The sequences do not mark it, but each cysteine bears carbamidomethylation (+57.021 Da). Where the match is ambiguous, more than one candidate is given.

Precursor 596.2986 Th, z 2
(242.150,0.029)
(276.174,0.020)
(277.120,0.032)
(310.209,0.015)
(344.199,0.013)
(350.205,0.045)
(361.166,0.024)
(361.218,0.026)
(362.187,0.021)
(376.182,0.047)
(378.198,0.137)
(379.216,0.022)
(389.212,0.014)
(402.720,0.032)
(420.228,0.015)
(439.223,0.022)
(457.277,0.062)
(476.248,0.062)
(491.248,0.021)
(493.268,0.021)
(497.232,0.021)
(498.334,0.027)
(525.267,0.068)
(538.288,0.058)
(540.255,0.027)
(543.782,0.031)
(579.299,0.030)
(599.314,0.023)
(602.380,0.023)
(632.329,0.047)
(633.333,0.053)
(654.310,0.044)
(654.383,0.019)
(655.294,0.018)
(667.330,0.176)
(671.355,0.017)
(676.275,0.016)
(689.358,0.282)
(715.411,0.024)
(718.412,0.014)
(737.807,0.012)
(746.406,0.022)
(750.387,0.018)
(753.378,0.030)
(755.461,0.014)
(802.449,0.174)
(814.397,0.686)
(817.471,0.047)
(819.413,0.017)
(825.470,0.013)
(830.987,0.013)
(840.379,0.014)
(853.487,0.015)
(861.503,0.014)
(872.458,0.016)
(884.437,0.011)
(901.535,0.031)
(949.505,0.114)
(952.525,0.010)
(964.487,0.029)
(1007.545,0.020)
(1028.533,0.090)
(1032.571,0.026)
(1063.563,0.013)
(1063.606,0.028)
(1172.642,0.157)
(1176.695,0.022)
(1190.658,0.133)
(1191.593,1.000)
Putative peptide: YK[hydroxyisobutyryl]FEVYEK, probability 90%
Monoisotopic mass: 1190.5859 Da
Error: -2.8 ppm
Intensity explained: 53%
Cleavages seen: 5 of 7
From protein: Dihydrofolate reductase (Dhfr, P00375)
Organism: Mus musculus
Peak assignments: {"1191.59": "precursor", "814.40": "y6", "667.33": "y5", "378.20": "b2", "1028.53": "y7", "525.27": "b3", "538.29": "y4", "350.21": "a2", "654.31": "b4", "753.38": "b5", "439.22": "y3", "491.25": "int K[hydroxyisobutyryl]FE"}

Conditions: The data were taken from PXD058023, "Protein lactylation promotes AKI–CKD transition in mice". Species of origin: Mus musculus. The proteins had been digested by trypsin. Analysis was carried out on timsTOF Pro. Peaks come from MaxQuant's processed lists, in which most multiply charged fragments are given as 1+.